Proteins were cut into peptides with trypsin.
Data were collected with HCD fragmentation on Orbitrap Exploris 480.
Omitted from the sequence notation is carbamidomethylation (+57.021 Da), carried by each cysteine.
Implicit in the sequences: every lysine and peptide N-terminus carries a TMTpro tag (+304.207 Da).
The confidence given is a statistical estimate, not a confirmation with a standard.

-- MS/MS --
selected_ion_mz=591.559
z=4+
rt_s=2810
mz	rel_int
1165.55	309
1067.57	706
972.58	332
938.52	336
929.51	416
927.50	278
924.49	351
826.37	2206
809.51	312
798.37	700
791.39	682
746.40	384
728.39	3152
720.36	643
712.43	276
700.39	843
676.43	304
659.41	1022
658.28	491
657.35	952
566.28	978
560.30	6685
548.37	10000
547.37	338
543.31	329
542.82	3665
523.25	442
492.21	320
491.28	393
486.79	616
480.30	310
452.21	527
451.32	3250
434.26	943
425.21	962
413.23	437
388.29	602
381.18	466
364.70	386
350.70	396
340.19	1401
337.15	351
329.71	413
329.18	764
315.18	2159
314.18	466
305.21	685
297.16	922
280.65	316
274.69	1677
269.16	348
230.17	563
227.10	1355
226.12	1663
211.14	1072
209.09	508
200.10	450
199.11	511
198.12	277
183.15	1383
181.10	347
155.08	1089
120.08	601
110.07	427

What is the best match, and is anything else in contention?
EGS(+79.97)PAPLEPEPGAAQPK (firm)

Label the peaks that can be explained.
548.37 y(2), 560.30 b(3)-H3PO4, 451.32 y(1), 728.39 b(5)-H3PO4, 826.37 b(5), 274.69 y(2)++, 226.12 internal QP, 340.19 internal PLE, 183.15 internal PL-CO, 227.10 internal EP, 155.08 internal PG, 211.14 internal PL, 659.41 y(3)-NH3, 566.28 internal PLEPE, 425.21 internal PGAAQ, 657.35 b(4)-H3PO4, 434.26 b(1), 297.16 internal AQP, 1067.57 b(8)-H3PO4, 798.37 a(5), 305.21 tag ion, 486.79 y(7)++, 452.21 internal PEPGA, 199.11 internal EP-CO, 209.09 internal EP-H2O, 658.28 b(3), 381.18 internal PEPG, 200.10 internal AQ, 523.25 internal PEPGAA, 491.28 b(2), 938.52 b(7)-H3PO4, 972.58 y(7), 1165.55 b(8), 676.43 y(3), 198.12 internal QP-CO

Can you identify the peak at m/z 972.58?
The peak at m/z 972.58 comes from y(7), that is, the last 7 residues (PGAAQPK), charge 1+.

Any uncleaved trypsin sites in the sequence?
It has none.